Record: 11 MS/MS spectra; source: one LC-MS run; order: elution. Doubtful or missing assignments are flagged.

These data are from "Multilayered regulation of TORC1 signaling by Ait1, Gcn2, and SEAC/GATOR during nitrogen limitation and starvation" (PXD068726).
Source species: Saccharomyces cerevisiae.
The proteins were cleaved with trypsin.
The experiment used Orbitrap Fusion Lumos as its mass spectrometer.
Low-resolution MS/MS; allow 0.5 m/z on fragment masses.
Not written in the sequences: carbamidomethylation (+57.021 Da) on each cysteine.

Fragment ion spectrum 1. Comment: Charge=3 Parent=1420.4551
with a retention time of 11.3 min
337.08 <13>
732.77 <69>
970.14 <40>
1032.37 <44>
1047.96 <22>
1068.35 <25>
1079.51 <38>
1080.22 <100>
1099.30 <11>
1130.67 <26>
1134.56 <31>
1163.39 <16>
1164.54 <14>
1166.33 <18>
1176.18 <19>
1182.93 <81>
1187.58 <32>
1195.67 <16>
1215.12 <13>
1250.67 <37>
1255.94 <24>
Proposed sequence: no peptide assigned
Observed mass: 4258.343 Da

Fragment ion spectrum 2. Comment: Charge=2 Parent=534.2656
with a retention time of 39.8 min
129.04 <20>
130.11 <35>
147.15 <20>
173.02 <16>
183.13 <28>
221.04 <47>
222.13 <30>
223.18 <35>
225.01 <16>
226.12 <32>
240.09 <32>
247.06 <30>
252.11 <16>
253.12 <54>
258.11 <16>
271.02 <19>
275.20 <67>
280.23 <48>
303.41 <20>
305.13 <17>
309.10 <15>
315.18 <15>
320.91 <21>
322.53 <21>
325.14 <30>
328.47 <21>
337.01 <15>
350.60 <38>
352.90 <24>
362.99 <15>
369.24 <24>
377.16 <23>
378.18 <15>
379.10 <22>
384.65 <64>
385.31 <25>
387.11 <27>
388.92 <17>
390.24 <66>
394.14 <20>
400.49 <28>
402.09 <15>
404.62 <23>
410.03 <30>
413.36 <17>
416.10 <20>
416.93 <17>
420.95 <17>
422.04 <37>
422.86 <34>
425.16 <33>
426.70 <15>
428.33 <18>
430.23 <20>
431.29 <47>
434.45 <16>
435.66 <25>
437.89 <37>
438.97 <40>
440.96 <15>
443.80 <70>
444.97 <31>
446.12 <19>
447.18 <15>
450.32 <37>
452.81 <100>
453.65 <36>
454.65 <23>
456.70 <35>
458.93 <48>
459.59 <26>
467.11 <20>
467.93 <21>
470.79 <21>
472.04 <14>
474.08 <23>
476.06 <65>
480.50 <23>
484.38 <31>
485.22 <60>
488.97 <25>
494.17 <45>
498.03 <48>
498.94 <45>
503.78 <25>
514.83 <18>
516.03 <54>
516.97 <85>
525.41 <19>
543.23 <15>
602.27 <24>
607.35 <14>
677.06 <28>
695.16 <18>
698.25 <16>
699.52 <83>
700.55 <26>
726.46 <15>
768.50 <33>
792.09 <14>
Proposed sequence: NSS(ph)PIVDKK [55%]; alternatively NS(ph)SPIVDKK [45%]
The site of the modification is ambiguous.
Observed mass: 1066.517 Da
Peak annotations (first sequence):
- 147.15: y1
- 271.02: b3-H3PO4
- 275.20: y2
- 369.24: b3
- 390.24: y3
- 485.22: prec-H3PO4²⁺
- 525.41: prec-H2O²⁺
- 602.27: y5
- 699.52: y6
- 700.55: y6 iso1
- 768.50: y7-H3PO4

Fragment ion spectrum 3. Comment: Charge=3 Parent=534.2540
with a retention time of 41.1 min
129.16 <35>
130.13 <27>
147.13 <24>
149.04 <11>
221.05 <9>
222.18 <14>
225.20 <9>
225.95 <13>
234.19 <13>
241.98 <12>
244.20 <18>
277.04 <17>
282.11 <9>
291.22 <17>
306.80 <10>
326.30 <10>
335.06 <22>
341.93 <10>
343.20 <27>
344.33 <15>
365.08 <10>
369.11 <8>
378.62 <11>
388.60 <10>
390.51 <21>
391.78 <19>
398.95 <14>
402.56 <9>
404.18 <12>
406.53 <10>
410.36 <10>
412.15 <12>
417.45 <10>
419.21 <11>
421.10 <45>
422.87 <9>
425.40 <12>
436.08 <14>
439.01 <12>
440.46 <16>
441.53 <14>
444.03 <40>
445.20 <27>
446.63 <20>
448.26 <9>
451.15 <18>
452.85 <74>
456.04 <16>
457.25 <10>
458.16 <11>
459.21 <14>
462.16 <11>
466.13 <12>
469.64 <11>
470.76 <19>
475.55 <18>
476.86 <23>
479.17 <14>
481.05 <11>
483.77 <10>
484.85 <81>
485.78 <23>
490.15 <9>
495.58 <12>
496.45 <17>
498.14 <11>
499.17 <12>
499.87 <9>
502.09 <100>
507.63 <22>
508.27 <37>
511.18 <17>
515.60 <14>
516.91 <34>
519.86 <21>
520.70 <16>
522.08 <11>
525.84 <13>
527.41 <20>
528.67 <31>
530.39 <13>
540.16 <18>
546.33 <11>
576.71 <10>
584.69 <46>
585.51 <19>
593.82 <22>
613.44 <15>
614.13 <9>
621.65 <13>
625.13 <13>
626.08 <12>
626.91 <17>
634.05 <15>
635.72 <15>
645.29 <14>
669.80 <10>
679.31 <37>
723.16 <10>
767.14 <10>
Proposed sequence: RT(ph)RSEAEQIDTSK [90%]
Formula: C60H106N21O28P
Calculated mass: 1599.7254 Da
Observed mass: 1599.740 Da
Peak annotations:
- 129.16: a1
- 147.13: y1
- 234.19: y2
- 335.06: y3
- 502.09: prec-H3PO4³⁺
- 519.86: b8²⁺
- 528.67: prec-H2O³⁺
- 584.69: b10-H3PO4²⁺
- 634.05: b10²⁺
- 679.31: b12-H3PO4²⁺

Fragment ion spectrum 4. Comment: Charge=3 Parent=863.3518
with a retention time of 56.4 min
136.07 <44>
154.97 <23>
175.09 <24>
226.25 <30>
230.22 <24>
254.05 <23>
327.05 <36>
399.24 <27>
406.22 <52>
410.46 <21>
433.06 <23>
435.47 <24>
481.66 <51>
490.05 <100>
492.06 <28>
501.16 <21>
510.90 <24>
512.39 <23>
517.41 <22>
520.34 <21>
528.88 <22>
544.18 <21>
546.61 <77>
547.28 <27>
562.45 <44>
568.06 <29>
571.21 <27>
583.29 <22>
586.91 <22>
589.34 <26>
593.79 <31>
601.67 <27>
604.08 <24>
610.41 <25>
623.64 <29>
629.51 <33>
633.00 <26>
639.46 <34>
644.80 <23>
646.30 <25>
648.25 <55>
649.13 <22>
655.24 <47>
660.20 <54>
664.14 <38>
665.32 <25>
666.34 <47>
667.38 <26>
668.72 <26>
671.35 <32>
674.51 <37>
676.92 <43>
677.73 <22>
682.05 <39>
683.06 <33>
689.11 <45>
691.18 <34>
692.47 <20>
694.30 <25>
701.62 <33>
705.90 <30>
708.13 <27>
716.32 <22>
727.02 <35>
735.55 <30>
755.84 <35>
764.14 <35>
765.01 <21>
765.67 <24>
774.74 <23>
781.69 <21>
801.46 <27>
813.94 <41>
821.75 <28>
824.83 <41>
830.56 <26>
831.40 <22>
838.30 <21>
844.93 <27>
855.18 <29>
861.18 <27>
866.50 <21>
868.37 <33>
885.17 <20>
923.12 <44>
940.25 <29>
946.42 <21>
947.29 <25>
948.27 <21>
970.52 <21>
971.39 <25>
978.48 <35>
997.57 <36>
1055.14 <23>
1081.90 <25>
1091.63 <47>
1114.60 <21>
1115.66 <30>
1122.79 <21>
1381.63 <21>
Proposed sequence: IS(ph)EHRDGNSLYNEDNDENGSDK [35%]; alternatively ISEHRDGNS(ph)LYNEDNDENGSDK [30%]; alternatively ISEHRDGNSLY(ph)NEDNDENGSDK [10%]; alternatively anything else [25%]
The site of the modification is ambiguous.
Observed mass: 2587.034 Da
Peak annotations (first sequence):
- 136.07: immonium Y
- 175.09: y3²⁺
- 406.22: y4
- 520.34: y5
- 546.61: b10-H3PO4²⁺
- 547.28: b4
- 571.21: b14³⁺
- 676.92: b11²⁺
- 727.02: y19³⁺
- 764.14: y7
- 765.01: y7 iso1
- 970.52: b16²⁺
- 971.39: b8-H2O
- 978.48: b9-H3PO4
- 1091.63: b10-H3PO4 or b18²⁺

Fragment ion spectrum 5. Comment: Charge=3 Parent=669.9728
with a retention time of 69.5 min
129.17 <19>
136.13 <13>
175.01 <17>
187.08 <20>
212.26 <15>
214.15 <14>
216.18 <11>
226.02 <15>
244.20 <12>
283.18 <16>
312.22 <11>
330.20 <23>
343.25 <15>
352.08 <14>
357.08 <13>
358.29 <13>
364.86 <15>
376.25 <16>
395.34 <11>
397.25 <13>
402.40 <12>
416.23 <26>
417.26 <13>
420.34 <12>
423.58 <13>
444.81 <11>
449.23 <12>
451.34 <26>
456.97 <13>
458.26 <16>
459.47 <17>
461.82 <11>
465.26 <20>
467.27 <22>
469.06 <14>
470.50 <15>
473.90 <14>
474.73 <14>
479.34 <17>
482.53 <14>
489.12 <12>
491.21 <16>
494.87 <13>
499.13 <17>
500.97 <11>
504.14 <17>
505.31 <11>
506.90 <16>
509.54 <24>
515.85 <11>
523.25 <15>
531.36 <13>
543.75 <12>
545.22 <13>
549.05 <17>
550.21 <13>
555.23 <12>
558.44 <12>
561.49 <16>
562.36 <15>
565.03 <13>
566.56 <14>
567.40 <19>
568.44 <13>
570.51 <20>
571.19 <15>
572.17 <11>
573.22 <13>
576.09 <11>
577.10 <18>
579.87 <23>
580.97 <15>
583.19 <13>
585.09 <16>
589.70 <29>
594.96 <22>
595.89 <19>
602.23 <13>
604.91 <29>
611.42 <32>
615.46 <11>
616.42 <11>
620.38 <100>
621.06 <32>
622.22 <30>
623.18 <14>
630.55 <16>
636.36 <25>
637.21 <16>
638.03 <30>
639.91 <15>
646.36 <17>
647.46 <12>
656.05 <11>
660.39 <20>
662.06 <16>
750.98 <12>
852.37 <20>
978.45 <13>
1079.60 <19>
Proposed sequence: RGT(ph)GKGEYGGITLDESCK [70%]; alternatively RGTGKGEY(ph)GGITLDESCK [10%]; alternatively anything else [20%]
The site of the modification is ambiguous.
Observed mass: 2006.897 Da
Peak annotations (first sequence):
- 136.13: immonium Y
- 214.15: b2
- 416.23: b8-H3PO4²⁺
- 444.81: b9-H3PO4²⁺
- 465.26: b8²⁺
- 523.25: y4
- 620.38: b12-H2O²⁺
- 638.03: y5
- 852.37: y7

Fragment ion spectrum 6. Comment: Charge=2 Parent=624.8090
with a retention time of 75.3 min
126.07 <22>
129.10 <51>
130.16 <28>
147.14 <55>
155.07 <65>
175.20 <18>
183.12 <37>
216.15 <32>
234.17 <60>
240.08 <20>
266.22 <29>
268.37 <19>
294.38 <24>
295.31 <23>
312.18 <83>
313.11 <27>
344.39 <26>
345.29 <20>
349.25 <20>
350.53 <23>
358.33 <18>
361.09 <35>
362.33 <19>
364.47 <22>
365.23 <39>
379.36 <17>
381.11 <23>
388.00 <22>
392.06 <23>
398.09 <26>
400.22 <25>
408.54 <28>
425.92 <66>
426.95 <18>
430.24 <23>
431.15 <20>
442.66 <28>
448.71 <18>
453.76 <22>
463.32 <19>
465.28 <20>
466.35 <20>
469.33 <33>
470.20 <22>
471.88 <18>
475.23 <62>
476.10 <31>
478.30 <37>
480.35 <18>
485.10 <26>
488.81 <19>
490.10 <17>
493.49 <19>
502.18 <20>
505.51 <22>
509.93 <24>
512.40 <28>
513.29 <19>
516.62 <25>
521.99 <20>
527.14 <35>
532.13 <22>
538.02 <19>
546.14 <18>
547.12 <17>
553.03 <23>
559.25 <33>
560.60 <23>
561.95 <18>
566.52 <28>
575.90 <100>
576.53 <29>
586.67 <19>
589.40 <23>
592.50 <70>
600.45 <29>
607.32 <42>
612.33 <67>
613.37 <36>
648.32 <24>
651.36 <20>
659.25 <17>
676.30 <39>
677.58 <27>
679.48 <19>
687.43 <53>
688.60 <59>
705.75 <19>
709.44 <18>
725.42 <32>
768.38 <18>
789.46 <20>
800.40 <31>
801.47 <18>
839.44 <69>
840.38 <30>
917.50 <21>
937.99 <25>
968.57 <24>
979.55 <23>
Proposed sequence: S(ph)LENLHLQSK [99%]
Formula: C50H86N15O20P
Calculated mass: 1247.5911 Da
Observed mass: 1247.603 Da
Peak annotations:
- 129.10: y1-H2O
- 147.14: y1
- 183.12: b2-H3PO4
- 234.17: y2
- 312.18: b3-H3PO4
- 392.06: b3-H2O
- 475.23: y4
- 575.90: prec-H3PO4²⁺
- 612.33: y5
- 613.37: y5 iso1
- 676.30: b6-H3PO4
- 725.42: y6
- 789.46: b7-H3PO4
- 839.44: y7
- 840.38: y7 iso1
- 917.50: b8-H3PO4
- 968.57: y8

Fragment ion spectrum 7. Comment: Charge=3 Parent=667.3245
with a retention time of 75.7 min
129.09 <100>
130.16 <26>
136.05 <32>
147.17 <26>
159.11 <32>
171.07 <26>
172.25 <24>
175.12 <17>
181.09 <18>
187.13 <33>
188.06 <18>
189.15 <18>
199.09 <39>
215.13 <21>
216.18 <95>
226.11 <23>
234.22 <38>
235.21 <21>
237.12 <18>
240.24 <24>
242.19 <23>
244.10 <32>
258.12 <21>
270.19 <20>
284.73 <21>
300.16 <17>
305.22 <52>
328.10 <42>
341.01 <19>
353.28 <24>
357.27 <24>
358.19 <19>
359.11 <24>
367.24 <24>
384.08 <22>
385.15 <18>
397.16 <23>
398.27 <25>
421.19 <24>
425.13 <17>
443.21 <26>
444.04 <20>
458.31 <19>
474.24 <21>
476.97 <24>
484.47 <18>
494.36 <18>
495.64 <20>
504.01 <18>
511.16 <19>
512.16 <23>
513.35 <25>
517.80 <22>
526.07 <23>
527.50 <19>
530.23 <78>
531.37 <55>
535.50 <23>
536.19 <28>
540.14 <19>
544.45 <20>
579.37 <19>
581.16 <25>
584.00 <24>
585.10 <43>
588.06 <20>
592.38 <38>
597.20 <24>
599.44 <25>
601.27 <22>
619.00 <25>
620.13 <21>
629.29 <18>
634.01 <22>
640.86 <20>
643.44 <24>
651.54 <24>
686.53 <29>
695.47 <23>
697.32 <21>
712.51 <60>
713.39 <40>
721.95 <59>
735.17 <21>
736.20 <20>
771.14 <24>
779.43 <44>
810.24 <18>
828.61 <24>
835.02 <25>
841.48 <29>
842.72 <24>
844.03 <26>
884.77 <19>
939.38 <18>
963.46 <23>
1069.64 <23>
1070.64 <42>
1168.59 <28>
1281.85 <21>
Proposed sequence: no confident match
Observed mass: 1998.952 Da

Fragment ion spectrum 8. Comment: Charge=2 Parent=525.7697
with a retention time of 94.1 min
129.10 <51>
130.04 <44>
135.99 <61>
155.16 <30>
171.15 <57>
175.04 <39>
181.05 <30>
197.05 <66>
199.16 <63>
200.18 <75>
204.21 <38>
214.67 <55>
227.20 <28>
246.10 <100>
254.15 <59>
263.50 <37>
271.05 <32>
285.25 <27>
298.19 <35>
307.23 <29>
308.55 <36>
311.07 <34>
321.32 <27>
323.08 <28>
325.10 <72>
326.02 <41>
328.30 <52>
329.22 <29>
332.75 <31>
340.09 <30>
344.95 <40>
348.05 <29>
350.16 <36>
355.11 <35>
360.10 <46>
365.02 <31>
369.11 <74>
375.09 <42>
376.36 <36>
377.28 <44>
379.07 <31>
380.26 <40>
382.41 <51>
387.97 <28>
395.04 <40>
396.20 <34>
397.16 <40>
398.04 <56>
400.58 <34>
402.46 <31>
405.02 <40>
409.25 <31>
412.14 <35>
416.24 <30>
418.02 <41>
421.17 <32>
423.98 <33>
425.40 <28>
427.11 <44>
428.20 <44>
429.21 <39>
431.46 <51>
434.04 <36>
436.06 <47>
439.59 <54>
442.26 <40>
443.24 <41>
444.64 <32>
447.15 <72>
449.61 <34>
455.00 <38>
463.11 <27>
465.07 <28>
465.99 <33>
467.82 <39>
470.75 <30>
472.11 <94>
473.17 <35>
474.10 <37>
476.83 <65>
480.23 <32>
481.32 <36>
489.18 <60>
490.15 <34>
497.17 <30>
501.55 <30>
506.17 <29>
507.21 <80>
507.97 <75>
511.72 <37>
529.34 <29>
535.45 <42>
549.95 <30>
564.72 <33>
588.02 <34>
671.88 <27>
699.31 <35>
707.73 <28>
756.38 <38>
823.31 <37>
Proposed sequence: T(ph)LGNIPEVK [60%]; alternatively anything else [40%]
Observed mass: 1049.525 Da
Peak annotations:
- 197.05: b2-H3PO4
- 246.10: y2
- 254.15: b3-H3PO4
- 375.09: y3
- 472.11: y4
- 473.17: y4 iso1
- 476.83: prec-H3PO4²⁺
- 481.32: b5-H3PO4
- 699.31: y6
- 756.38: y7

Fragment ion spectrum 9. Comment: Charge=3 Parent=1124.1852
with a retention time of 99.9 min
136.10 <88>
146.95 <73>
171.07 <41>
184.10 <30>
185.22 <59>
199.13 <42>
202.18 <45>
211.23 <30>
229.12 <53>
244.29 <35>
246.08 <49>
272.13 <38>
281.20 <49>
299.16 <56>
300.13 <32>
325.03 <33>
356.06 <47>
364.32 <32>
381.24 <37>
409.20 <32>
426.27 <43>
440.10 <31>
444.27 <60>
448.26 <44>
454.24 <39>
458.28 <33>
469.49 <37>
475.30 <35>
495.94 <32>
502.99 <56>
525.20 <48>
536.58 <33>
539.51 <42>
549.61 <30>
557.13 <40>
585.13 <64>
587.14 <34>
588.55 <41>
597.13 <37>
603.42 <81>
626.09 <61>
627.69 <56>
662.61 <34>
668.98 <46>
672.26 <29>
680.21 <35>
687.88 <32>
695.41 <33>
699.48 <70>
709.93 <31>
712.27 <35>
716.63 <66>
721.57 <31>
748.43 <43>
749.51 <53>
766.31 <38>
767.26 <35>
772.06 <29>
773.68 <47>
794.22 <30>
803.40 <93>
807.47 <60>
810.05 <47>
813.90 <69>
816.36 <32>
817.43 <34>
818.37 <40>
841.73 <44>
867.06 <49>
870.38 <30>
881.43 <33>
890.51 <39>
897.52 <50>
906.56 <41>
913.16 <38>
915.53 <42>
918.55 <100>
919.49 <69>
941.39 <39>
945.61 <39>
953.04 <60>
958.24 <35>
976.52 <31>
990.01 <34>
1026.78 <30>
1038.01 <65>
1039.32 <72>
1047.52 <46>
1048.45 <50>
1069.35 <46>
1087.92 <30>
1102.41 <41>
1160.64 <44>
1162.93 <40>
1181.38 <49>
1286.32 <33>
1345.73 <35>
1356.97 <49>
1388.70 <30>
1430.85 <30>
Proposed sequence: no reliable match
Observed mass: 3369.534 Da

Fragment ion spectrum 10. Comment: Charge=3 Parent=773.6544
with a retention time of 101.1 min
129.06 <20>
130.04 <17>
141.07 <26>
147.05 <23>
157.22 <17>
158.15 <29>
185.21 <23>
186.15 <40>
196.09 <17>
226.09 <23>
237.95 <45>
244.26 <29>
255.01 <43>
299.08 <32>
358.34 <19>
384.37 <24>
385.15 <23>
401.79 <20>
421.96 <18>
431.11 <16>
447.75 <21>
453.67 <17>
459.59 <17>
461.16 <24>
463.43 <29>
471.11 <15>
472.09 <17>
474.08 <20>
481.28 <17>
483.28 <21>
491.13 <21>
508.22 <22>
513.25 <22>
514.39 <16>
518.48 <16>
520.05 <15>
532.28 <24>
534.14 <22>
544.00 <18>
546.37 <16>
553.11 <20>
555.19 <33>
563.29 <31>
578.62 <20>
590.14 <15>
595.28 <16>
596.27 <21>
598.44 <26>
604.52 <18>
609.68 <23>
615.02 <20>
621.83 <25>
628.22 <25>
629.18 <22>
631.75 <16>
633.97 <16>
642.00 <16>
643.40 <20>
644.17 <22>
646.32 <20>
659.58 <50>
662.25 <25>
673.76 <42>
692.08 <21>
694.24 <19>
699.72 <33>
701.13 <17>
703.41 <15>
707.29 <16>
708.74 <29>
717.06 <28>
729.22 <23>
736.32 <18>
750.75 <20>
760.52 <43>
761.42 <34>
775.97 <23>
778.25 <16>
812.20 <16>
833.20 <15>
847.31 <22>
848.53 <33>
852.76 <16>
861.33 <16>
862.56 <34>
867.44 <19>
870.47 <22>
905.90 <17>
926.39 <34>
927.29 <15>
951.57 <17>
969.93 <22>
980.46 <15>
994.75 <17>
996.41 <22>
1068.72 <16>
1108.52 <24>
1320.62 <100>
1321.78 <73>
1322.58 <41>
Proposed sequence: NAS(ph)QT(ph)SLHPDNFSNCTPIR [40%]; alternatively NAS(ph)QTS(ph)LHPDNFSNCTPIR [40%]; alternatively NASQT(ph)S(ph)LHPDNFSNCTPIR [10%]
The site of the modification is ambiguous.
Observed mass: 2317.941 Da
Peak annotations (first sequence):
- 157.22: y1-H2O
- 158.15: a2 or y1-NH3
- 186.15: b2
- 481.28: b4
- 555.19: y9²⁺
- 644.17: b5-H2O
- 646.32: y5
- 662.25: b5
- 760.52: y6
- 847.31: y7
- 862.56: b7
- 994.75: y8
- 1108.52: y9
- 1320.62: y11
- 1321.78: y11 iso1

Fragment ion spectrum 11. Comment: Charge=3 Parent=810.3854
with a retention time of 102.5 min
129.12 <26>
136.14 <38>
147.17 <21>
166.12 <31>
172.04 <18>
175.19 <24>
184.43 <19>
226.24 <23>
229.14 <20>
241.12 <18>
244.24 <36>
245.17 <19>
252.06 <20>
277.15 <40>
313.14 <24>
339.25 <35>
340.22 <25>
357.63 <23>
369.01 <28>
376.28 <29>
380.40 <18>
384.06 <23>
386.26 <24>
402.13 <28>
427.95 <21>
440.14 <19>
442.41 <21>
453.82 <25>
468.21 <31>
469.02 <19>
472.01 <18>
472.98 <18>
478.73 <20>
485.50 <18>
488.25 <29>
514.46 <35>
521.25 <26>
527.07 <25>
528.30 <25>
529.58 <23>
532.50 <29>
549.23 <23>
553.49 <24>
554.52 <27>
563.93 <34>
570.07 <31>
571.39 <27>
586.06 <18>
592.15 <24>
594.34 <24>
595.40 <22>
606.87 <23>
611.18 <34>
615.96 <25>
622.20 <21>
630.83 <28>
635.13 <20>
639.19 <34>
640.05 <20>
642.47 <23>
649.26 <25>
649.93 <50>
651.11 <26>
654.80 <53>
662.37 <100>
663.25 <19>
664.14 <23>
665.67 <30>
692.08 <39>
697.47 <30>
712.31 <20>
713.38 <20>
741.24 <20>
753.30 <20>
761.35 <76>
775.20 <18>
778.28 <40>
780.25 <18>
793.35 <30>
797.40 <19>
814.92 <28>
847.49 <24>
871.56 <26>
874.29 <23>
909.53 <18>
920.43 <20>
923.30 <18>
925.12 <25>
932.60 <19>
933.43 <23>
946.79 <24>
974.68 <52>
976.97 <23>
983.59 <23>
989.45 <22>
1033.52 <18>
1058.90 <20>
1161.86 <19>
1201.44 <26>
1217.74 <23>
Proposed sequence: QDIENLTIGGGNNNDIVGNDNDK [90%]
Formula: C97H157N31O42
Calculated mass: 2428.1102 Da
Observed mass: 2428.134 Da
Peak annotations:
- 147.17: y1
- 226.24: b2-H2O
- 244.24: b2
- 339.25: b3-H2O
- 376.28: y3
- 468.21: b4-H2O
- 606.87: b12²⁺
- 654.80: b13-H2O²⁺
- 662.37: y6
- 663.25: y6 iso1
- 664.14: b13²⁺
- 761.35: y7
- 778.28: b15²⁺
- 797.40: b7-NH3
- 909.53: b8-H2O
- 989.45: y9
- 1217.74: y11